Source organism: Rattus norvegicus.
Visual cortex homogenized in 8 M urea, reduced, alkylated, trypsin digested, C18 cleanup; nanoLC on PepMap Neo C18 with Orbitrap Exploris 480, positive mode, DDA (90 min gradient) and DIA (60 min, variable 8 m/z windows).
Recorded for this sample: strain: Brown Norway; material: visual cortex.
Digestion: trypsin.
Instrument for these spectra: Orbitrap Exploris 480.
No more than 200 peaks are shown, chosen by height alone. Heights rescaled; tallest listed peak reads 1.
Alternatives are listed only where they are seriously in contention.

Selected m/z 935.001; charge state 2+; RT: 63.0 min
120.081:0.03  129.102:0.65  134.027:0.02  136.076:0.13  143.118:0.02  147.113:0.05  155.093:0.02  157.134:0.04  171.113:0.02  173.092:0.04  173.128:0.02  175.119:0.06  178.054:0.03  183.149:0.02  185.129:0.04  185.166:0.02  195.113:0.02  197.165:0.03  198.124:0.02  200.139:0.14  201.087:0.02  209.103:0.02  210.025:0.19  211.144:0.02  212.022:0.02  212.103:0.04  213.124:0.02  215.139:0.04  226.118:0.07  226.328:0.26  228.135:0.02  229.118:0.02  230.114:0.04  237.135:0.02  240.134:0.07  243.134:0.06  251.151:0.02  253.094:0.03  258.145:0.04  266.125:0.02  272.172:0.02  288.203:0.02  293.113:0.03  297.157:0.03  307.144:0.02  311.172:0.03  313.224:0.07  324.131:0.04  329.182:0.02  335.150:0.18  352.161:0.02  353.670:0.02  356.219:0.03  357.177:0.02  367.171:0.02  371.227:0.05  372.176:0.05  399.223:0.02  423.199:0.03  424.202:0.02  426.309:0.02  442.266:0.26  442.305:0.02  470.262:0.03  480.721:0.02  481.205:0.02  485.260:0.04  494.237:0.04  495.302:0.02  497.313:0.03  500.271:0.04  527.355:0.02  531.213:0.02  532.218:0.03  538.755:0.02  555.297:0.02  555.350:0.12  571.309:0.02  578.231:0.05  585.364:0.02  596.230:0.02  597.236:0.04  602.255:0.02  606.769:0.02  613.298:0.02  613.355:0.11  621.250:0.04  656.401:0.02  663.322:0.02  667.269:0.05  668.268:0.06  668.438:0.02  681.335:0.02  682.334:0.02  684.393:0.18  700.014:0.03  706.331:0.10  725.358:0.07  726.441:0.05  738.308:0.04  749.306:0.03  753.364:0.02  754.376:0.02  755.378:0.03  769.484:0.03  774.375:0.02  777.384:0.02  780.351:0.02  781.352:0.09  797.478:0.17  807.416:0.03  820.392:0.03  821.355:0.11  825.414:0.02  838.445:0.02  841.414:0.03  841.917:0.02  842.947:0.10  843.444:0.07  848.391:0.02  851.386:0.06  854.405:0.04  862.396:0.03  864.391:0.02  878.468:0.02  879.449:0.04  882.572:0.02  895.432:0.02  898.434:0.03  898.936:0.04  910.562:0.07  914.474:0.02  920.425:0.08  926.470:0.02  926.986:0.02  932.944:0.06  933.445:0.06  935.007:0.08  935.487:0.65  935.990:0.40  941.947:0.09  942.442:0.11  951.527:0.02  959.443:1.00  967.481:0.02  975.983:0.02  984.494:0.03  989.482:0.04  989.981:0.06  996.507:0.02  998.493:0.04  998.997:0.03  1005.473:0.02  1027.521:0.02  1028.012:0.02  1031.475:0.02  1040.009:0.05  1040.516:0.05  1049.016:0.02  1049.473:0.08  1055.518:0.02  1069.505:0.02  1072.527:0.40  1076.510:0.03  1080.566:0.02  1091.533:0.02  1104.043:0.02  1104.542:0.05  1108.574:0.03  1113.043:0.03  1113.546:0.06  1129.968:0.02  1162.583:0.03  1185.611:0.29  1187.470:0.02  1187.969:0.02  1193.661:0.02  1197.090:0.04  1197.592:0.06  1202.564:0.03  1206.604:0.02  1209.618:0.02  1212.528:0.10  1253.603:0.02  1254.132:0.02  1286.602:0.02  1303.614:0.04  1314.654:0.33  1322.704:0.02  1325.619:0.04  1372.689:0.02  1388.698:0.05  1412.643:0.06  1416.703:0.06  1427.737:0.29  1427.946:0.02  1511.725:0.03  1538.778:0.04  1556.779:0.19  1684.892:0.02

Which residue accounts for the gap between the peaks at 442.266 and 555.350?
The two peaks differ by 113.084; this matches leucine or isoleucine (L/I), residue mass 113.084.

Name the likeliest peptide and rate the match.
* IAKELEIIPLQRDDES (prob. 99%)

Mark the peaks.
a2: 157.134
int. IP-CO: 183.149
b2: 185.129
int. AK: 200.139
int. IP: 211.144
int. EL-CO: 215.139
int. KE-H2O: 240.134
int. EL: 243.134
int. KE: 258.145
int. AKE-H2O: 311.172
b3: 313.224
int. AKE: 329.182
int. LEI: 356.219
int. KEL: 371.227
int. ELE: 372.176
b4: 442.266
int. ELEI: 485.260
b9-H2O(2+): 495.302
int. KELE: 500.271
a5: 527.355
b5: 555.350
y5: 621.250
a6: 656.401
b6: 684.393
int. PLQRDD: 725.358
y6: 749.306
a7: 769.484
b7: 797.478
y14(2+): 842.947
y14(2+) isotope: 843.444
y7: 862.396
y15(2+): 878.468
a8: 882.572
b8: 910.562
precursor(2+): 935.007
y8: 959.443
y9: 1072.527
y10: 1185.611
y11: 1314.654
y12: 1427.737
y13-H2O: 1538.778
y13: 1556.779

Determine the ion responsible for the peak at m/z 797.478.
m/z 797.478 represents b7, namely the first 7 residues (IAKELEI), charge 1+.